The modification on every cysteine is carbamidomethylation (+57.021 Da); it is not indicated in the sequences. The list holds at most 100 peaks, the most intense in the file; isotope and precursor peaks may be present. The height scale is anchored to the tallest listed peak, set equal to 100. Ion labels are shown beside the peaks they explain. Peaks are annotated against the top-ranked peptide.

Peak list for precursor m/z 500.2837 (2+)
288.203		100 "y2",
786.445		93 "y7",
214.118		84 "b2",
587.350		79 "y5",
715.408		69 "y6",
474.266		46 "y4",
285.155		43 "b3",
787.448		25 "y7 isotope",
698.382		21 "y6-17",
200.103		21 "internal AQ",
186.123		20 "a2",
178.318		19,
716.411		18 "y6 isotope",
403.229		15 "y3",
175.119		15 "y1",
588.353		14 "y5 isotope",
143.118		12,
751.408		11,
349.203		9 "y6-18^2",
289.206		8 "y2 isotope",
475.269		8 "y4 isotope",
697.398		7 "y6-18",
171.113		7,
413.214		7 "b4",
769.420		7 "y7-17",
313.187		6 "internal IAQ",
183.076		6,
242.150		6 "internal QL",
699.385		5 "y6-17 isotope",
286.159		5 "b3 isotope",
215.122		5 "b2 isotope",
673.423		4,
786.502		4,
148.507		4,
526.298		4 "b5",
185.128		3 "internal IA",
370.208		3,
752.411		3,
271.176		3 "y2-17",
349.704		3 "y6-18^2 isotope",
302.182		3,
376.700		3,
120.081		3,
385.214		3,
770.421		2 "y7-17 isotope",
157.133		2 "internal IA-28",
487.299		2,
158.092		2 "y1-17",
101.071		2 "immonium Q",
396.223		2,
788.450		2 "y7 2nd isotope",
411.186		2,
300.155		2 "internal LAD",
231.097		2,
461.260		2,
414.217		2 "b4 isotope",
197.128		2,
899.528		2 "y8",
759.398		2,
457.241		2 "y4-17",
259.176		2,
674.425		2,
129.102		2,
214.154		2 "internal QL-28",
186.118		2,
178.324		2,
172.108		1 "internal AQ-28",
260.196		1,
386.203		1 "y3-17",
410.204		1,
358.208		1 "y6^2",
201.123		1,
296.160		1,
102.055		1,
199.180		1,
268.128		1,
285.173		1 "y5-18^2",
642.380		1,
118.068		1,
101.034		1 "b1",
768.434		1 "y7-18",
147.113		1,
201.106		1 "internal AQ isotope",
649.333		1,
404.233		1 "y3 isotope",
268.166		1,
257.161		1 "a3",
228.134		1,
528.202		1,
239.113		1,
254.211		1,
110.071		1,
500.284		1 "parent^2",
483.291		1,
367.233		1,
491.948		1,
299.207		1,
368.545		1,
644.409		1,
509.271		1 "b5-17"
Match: (carb)-GIAQLADLR (90%)
PTMs: carbamylation on the N-terminus | Molecular formula: C42H74N14O14 | Monoisotopic mass: 998.5509 Da | Share of listed intensity explained: 86% | Bond coverage: 8 of 8 | Measured neutral mass: 998.553 Da | Stretches of unproven order: none

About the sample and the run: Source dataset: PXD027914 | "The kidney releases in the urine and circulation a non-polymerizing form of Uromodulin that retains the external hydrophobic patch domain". Conditions of this sample: organism: Homo sapiens; method: Orbitrap Fusion Lumos, trypsin digest, EThcD. Digestion enzyme: trypsin. Peptide fragmentation: HCD.